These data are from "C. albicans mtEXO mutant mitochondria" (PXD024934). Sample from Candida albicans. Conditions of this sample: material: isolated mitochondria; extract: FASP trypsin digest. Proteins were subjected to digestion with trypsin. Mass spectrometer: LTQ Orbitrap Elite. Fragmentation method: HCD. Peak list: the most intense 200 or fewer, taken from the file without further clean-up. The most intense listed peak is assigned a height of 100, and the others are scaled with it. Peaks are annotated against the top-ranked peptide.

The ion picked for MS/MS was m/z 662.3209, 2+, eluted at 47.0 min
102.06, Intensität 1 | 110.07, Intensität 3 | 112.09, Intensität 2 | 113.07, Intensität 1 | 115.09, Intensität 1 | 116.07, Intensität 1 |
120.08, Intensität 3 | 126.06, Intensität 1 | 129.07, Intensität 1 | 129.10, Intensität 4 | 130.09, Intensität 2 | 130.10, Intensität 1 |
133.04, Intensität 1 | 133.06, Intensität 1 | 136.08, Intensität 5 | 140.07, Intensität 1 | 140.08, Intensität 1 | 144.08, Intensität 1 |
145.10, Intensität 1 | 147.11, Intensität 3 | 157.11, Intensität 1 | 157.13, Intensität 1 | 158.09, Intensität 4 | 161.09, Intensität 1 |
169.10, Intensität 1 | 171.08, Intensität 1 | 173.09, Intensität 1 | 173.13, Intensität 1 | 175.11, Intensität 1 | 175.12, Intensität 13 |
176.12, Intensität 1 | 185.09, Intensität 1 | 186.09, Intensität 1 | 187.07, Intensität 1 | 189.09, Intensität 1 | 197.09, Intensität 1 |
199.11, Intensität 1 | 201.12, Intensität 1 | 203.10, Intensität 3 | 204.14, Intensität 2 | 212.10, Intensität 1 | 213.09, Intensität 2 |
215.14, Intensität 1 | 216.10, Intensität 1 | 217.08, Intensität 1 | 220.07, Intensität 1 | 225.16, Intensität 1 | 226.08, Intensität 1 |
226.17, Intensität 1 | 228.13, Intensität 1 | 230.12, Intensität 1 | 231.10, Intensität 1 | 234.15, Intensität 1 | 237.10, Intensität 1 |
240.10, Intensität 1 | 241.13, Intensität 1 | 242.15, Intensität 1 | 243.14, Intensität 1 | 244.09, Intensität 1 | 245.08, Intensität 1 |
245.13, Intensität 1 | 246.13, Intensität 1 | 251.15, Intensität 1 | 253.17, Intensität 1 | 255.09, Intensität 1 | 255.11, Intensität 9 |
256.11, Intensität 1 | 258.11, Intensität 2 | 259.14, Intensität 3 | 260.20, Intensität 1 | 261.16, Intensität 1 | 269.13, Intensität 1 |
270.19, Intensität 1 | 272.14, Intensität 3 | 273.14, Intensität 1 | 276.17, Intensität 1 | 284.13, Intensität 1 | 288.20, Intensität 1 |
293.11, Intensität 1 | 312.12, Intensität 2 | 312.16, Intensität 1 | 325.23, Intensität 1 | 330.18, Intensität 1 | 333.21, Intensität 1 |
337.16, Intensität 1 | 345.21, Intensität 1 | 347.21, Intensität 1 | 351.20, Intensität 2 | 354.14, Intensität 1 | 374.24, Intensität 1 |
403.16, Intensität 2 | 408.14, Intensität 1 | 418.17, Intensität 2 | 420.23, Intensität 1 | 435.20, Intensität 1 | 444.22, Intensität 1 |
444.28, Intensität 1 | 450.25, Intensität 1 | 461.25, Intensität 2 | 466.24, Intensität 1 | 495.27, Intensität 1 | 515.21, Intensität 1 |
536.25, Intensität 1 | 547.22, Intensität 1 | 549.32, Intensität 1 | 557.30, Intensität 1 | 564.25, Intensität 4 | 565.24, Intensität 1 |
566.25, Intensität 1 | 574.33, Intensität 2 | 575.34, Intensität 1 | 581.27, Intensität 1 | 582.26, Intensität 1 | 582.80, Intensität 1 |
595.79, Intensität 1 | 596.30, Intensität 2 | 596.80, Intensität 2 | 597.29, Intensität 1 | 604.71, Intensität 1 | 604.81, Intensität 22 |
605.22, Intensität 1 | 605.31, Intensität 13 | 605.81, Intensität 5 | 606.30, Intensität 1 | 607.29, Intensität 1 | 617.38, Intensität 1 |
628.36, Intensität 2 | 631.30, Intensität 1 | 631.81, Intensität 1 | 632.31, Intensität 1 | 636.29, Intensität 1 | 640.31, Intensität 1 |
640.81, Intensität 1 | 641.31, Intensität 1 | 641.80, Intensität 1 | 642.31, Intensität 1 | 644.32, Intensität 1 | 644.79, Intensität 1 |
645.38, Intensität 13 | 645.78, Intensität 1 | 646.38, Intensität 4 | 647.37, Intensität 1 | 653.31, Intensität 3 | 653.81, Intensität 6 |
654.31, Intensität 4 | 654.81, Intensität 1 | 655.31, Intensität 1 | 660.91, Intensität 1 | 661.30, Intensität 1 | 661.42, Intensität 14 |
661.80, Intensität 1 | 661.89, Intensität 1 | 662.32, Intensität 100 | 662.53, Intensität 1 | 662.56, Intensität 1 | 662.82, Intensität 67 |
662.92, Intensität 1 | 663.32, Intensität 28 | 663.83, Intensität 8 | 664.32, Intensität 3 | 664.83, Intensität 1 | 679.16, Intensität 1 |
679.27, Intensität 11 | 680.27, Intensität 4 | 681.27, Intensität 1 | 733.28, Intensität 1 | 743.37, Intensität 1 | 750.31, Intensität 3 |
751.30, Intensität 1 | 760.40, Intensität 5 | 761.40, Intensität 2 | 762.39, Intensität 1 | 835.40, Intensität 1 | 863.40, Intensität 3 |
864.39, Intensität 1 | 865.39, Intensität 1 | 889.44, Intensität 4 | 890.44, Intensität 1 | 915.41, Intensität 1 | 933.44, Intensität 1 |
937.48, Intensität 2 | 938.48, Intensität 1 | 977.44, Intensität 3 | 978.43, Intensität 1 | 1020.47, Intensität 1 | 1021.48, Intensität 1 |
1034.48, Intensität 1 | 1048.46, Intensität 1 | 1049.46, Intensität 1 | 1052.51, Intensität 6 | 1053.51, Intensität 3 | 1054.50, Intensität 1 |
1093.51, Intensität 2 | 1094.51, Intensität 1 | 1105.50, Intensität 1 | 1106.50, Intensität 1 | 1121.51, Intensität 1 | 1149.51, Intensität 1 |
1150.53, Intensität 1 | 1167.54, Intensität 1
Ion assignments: 175.12 [y1 +R], 276.17 [y2 +T], 347.21 [y3 +A], 461.25 [y4 +N], 574.33 [y5 +L], 645.38 [y6 +A], 760.40 [y7 +D], 889.44 [y8 +E], 1052.51 [y9 +Y], 604.81 [y10++ +R], 272.14 [b2 +DR], 435.20 [b3 +Y], 564.25 [b4 +E], 679.27 [b5 +D], 750.31 [b6 +A], 863.40 [b7 +L], 977.44 [b8 +N], 1149.51 [b10 +AT], 157.11 [y1-H2O], 158.09 [y1-NH3], 259.14 [y2-NH3], 330.18 [y3-NH3], 444.22 [y4-NH3], 557.30 [y5-NH3], 743.37 [y7-NH3], 596.30 [y10-NH3++], 255.11 [b2-NH3], 418.17 [b3-NH3], 547.22 [b4-NH3], 733.28 [b6-NH3], 536.25 [a4], 835.40 [a7], 653.31 [prec-H2O++], 653.81 [prec-NH3++], 662.32 [prec++], 145.10 [AT-CO internal], 173.09 [AT internal], 186.09 [NA internal], 187.07 [DA internal], 217.08 [ED-CO internal], 228.13 [LN internal], 245.08 [ED internal], 293.11 [YE internal], 408.14 [YED internal], 102.06 [immonium E], 112.09 [immonium R-NH3], 136.08 [immonium Y], 176.12 [y1 13C], 256.11 [b2-NH3 13C], 273.14 [b2 13C], 575.34 [y5 13C], 596.80 [y10-NH3++ 13C], 597.29 [y10-NH3++ 13C2], 605.31 [y10++ 13C], 605.81 [y10++ 13C2], 646.38 [y6 13C], 654.31 [prec-NH3++ 13C], 654.81 [prec-NH3++ 13C2], 655.31 [prec-NH3++ 13C3], 662.82 [prec++ 13C], 663.32 [prec++ 13C2], 663.83 [prec++ 13C3], 680.27 [b5 13C], 681.27 [b5 13C2], 761.40 [y7 13C], 864.39 [b7 13C], 865.39 [b7 13C2], 890.44 [y8 13C], 1053.51 [y9 13C]
First choice: DRYEDALNATR
Chance of being right: 99%
Modifications: none
Chemical formula: C54H86N18O21
Share of listed intensity explained: 74%
Cleavages seen: 10 of 10
Protein: Heat shock protein 60, mitochondrial (HSP60, O74261)
Residues: 411-421
Organism: Candida albicans